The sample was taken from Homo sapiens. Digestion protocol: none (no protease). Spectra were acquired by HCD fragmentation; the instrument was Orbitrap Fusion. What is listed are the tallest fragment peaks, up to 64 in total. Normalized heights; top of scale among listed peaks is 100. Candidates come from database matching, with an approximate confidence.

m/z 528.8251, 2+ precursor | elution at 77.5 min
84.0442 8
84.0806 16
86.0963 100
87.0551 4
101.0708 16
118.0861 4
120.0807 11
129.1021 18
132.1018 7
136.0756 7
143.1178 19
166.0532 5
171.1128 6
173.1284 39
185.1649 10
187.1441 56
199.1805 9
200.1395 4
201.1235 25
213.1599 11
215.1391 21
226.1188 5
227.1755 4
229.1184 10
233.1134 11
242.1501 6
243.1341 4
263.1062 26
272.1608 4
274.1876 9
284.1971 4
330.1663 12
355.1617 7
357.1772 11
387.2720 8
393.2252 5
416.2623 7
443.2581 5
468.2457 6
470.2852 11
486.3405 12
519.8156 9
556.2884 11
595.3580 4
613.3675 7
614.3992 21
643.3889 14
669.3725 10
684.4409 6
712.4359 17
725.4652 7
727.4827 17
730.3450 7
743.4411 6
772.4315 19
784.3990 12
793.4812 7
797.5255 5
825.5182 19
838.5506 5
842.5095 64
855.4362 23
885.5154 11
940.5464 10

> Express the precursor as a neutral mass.
Computed: 1055.636 Da. Method: (m/z − 1.00728) × 2.

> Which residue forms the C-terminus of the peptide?
V = valine.

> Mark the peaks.
118.0861: y(1), 274.1876: y(2), 387.2720: y(3), 486.3405: y(4), 614.3992: y(5), 727.4827: y(6), 842.5095: y(7), 215.1391: b(2), 330.1663: b(3), 470.2852: b(8)++, 187.1441: a(2), 519.8156: precursor-H2O++, 185.1649: internal VI-CO, 201.1235: internal LD-CO, 213.1599: internal VI, 229.1184: internal LD, 242.1501: internal LQ, 357.1772: internal DLQ, 84.0442: Q-NH3 immonium, 86.0963: L/I immonium, 101.0708: Q immonium

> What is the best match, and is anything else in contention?
TLDLQVIRV
Chance of being right: 99%
Other candidates: nothing close

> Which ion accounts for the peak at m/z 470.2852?
For m/z 470.2852, the assignment is b(8)++: the first 8 residues (TLDLQVIR), charge 2+.